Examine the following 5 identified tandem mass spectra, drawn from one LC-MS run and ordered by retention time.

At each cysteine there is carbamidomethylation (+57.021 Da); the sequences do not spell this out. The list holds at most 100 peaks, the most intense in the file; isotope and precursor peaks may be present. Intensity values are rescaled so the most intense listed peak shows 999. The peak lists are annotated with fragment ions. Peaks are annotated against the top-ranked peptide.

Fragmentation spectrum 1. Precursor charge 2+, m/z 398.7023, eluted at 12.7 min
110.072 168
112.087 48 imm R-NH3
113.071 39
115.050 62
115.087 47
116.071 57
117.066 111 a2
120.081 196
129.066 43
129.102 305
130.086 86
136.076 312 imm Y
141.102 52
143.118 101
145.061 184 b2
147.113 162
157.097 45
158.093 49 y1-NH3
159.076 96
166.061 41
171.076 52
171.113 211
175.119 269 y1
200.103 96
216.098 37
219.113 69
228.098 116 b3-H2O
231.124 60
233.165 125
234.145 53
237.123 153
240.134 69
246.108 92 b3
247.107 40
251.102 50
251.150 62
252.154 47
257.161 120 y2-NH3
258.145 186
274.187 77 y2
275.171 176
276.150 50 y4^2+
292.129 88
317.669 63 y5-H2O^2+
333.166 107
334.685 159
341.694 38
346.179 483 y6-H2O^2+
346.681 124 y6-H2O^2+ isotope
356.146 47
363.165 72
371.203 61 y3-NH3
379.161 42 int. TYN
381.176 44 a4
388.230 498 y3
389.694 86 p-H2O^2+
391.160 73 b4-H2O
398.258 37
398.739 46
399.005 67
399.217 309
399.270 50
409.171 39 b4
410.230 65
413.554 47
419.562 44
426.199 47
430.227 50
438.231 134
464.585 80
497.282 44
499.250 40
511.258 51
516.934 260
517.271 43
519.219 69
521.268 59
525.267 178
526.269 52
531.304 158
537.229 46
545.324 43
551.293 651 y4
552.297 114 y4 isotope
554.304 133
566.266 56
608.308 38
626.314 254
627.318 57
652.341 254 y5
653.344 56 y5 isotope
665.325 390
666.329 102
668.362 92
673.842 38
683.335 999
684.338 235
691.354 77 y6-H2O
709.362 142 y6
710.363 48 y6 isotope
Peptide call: SGTYNVR
P(correct): 99%
PTMs: none
Explained intensity: 35%
Backbone bonds with an ion: 6 of 6
Protein: Rho GDP-dissociation inhibitor (A0A0F7SX49)
Order taken from the database: none
Looks chimeric with: IGTSYQK, charge 2, m/z 398.71; its peaks: y1 147.113, b2 171.113, y2 275.171, y3 438.231, y4 525.267, y5 626.314, y6 683.335

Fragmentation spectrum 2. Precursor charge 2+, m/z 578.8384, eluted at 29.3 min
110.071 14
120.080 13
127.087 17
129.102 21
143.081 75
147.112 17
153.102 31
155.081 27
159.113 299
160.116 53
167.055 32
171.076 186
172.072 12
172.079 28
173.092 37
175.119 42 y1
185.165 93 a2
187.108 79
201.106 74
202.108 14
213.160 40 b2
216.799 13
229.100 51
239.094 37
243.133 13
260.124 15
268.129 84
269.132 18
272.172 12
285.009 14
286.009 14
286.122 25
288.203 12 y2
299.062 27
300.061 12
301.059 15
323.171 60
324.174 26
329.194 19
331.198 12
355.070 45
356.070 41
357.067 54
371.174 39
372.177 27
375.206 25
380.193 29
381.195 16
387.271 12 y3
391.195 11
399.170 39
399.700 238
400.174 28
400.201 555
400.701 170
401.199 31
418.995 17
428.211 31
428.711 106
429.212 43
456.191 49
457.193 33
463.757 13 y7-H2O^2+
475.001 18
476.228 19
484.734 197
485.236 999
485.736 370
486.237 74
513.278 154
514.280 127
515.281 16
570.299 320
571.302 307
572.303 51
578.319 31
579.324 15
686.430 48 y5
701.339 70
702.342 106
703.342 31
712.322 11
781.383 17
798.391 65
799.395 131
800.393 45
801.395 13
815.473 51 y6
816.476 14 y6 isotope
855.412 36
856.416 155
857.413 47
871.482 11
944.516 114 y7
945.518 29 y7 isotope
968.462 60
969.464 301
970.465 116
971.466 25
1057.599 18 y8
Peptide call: VLEEGK[+114.0429]VIR
P(correct): 90%
PTMs: a diglycine remnant of ubiquitin on K6
Explained intensity: 6%
Backbone bonds with an ion: 7 of 8
Protein: Rab GDP dissociation inhibitor (A0A0F7SEH3)
Order taken from the database: G5-K6

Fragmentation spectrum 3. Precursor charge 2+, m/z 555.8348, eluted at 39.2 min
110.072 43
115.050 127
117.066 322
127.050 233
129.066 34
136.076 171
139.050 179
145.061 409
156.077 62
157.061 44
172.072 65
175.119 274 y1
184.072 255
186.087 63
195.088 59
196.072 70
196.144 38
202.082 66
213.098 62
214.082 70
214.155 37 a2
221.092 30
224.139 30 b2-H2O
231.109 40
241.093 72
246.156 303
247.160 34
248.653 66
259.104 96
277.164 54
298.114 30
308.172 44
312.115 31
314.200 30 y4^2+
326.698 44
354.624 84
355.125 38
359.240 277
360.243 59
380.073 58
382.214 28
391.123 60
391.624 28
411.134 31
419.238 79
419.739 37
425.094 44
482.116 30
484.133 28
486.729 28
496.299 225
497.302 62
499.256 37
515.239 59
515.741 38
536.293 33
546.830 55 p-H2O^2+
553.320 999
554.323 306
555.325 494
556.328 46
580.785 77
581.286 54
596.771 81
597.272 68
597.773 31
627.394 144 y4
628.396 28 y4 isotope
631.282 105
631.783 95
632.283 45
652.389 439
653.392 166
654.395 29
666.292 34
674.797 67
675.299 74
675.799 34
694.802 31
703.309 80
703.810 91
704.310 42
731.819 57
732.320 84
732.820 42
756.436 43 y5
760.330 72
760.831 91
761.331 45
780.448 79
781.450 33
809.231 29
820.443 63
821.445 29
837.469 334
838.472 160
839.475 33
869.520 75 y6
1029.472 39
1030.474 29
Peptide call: QLLEPK[+114.0429]LR
P(correct): 90%
PTMs: a diglycine remnant of ubiquitin on K6
Explained intensity: 7%
Backbone bonds with an ion: 4 of 7
Protein: 60s ribosomal protein l20 (A0A0F7SYB0)
Order taken from the database: Q1-L2, P5-L7

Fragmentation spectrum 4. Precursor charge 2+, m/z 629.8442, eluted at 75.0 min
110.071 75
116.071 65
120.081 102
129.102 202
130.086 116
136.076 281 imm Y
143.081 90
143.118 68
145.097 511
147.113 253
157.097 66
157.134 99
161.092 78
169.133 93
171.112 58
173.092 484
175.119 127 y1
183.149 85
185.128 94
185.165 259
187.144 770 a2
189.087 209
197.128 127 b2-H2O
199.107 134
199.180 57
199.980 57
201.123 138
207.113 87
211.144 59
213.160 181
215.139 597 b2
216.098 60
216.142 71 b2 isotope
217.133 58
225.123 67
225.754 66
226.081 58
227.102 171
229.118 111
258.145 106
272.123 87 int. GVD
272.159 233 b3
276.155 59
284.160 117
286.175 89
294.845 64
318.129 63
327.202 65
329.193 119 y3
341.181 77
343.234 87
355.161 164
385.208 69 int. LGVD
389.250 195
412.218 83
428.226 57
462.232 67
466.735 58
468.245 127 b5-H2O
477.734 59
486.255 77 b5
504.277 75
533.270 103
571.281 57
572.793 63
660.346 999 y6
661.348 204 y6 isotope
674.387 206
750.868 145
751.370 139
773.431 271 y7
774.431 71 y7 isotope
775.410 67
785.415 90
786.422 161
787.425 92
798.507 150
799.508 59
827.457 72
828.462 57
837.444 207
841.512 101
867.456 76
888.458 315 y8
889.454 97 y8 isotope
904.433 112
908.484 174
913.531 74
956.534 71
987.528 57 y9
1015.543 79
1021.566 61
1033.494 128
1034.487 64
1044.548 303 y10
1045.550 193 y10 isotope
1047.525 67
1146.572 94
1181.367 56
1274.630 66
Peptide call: TLGVDIPAYPGR
P(correct): 99%
PTMs: none
Explained intensity: 37%
Backbone bonds with an ion: 7 of 11
Protein: Predicted UDP-galactose transporter (A0A0F7SLV4)
Order taken from the database: T1-L2, P7-Y9, P10-G11

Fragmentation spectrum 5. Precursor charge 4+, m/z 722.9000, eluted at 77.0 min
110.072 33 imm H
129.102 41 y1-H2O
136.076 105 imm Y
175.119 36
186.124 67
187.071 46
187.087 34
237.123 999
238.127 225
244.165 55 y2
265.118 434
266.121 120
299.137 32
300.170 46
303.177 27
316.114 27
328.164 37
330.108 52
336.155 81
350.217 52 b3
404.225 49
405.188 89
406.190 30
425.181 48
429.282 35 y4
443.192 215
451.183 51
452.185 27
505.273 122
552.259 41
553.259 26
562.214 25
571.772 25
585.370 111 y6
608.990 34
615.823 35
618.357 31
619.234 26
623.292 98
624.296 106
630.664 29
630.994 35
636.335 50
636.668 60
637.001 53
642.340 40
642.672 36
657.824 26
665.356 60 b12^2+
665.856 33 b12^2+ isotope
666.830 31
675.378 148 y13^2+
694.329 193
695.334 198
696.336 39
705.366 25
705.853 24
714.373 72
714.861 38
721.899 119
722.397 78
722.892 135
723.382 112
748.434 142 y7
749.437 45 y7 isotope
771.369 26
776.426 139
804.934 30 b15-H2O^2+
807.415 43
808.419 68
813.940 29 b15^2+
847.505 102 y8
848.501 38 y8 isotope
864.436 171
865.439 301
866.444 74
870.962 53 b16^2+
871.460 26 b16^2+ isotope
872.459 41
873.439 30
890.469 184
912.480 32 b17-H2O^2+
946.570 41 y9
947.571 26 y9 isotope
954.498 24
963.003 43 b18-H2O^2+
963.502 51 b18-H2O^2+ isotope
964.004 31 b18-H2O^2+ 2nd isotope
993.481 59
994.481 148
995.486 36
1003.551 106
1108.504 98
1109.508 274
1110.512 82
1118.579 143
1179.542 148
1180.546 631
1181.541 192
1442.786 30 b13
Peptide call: VLHFQTPQVHAALPSNTTVVYGVGKPK
P(correct): 90%
PTMs: none
Explained intensity: 15%
Backbone bonds with an ion: 12 of 26
Protein: Nascent polypeptide-associated complex subunit beta (A0A0F7SK58)
Order taken from the database: V1-H3, F4-A12, G22-V23, G24-K25, P26-K27

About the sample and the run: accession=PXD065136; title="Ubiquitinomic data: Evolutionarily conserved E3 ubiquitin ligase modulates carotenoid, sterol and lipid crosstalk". This one is from Phaffia rhodozyma. Sample details: strain: CBS 6938; material: cells; time: 12 h culture; extract: K-ε-GG ubiquitin remnant peptide enrichment. Digestion: trypsin. Setup: Q Exactive HF-X, HCD.